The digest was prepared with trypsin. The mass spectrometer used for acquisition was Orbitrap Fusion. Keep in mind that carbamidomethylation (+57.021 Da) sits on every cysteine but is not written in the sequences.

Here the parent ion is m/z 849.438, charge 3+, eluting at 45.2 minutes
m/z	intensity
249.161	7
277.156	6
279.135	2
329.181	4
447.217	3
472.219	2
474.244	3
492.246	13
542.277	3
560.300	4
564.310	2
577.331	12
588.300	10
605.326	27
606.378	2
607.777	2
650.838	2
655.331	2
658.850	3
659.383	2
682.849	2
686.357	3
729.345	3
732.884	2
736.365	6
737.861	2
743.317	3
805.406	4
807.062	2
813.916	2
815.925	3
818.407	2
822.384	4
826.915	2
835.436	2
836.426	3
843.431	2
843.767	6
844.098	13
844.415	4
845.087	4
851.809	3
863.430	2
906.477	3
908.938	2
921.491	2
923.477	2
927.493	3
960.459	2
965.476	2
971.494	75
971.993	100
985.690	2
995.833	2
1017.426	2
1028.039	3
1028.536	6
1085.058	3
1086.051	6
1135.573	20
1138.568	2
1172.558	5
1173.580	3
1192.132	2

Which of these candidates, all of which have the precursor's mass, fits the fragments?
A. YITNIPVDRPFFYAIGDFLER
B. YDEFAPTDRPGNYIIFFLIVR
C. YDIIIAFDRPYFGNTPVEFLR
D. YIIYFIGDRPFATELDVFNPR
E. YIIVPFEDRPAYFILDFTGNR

A fits best. b and y ions matched to peaks: 15 for A, 1 for B, 3 for C, 3 for D and 4 for E.

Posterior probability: 99%
Labelled peaks: a2 = 249.161 | b2 = 277.156 | ITN internal = 329.181 | b4 = 492.246 | y9^2+ = 542.277 | y4 = 564.310 | a5 = 577.331 | b5-17 = 588.300 | b5 = 605.326 | b11^2+ = 658.850 | y12-17^2+ = 729.345 | y6 = 736.365 | y12^2+ = 737.861 | b13-17^2+ = 805.406 | b13^2+ = 813.916 | y13^2+ = 815.925 | precursor-18^3+ = 843.431 | precursor-17^3+ = 843.767 | precursor-17^3+ iso1 = 844.098 | y16^2+ = 971.494 | y16^2+ iso1 = 971.993 | y17^2+ = 1028.039 | y17^2+ iso1 = 1028.536 | y18^2+ = 1085.058 | y19^2+ = 1135.573 | y20^2+ = 1192.132